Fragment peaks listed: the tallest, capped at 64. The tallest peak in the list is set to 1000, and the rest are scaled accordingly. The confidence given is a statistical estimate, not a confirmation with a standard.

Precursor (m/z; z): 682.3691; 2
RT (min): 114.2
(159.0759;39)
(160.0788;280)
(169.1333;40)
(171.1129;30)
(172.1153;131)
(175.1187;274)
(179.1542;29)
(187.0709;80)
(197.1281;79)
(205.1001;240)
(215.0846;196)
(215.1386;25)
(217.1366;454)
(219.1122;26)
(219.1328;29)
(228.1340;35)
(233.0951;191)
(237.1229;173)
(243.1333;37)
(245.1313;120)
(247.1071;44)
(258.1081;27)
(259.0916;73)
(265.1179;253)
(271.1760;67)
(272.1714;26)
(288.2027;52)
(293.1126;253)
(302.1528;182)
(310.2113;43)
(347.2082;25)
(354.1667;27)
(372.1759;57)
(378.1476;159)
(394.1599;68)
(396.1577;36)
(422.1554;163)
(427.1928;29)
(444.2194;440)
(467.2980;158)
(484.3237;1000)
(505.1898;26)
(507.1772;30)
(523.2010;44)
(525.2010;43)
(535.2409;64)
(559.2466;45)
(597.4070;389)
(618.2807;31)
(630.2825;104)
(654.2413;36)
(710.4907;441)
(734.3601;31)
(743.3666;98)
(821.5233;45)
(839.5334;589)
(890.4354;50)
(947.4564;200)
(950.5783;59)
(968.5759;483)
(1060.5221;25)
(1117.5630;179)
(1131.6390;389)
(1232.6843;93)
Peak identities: 169.1333 is internal-PV-CO | 175.1187 is y(1) | 197.1281 is internal-PV | 205.1001 is a(2) | 215.0846 is b(2)-H2O | 215.1386 is internal-EL-CO | 233.0951 is b(2) | 237.1229 is internal-TY-CO | 243.1333 is internal-EL | 247.1071 is internal-TY-H2O | 259.0916 is internal-EE | 265.1179 is internal-TY | 271.1760 is y(2)-NH3 | 288.2027 is y(2) | 293.1126 is internal-YE | 310.2113 is internal-IPV | 354.1667 is internal-EEL-H2O | 372.1759 is internal-EEL | 378.1476 is b(3)-H2O | 394.1599 is internal-TYE | 396.1577 is b(3) | 422.1554 is internal-YEE | 467.2980 is y(4)-NH3 | 484.3237 is y(4) | 523.2010 is internal-TYEE | 525.2010 is b(4) | 535.2409 is internal-YEEL | 597.4070 is y(5) | 654.2413 is b(5) | 710.4907 is y(6) | 821.5233 is y(7)-H2O | 839.5334 is y(7) | 968.5759 is y(8) | 1131.6390 is y(9) | 1232.6843 is y(10)
Possible identities:
#1 MTYEELIPVIR (99%)
Mods: none; Theoretical neutral mass: 1362.7217 Da; Explained intensity: 69%; Backbone bonds with an ion: 9 of 10; Order taken from the database: P8-V9

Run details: Organisms in this study: Alteromonas macleodii and Ruegeria pomeroyi DSS-3. The sample: strain: DSS-3; material: cells; medium: acetate. Peptides were generated by digestion with trypsin. Measurements were performed with Orbitrap Fusion as the instrument.